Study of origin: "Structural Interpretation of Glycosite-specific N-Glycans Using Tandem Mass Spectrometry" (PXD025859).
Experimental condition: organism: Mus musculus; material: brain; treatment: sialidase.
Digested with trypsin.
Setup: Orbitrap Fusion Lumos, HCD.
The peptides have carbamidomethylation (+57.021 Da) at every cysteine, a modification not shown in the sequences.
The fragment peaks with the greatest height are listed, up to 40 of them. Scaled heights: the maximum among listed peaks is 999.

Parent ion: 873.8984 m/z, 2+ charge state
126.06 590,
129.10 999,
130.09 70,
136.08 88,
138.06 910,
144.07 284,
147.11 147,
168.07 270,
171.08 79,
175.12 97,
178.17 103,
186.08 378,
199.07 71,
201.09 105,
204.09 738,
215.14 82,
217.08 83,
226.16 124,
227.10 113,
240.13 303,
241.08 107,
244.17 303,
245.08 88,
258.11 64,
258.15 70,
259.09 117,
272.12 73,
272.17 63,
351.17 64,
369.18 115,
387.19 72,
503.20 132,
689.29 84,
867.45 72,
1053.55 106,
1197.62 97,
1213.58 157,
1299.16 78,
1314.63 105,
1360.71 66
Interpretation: DGPYTCSVQTQHTPR 0.90
Mods: only the fixed ones; Chemical formula: C72H111N23O26S; Error: +1.8 ppm; Share of listed intensity explained: 9%; Bond coverage: 6 of 14; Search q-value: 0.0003
What each peak is: 175.12 y1 | 272.17 y2 | 867.45 y7 | 1053.55 y9 | 1213.58 y10 | 1314.63 y11 | 136.08 Y immonium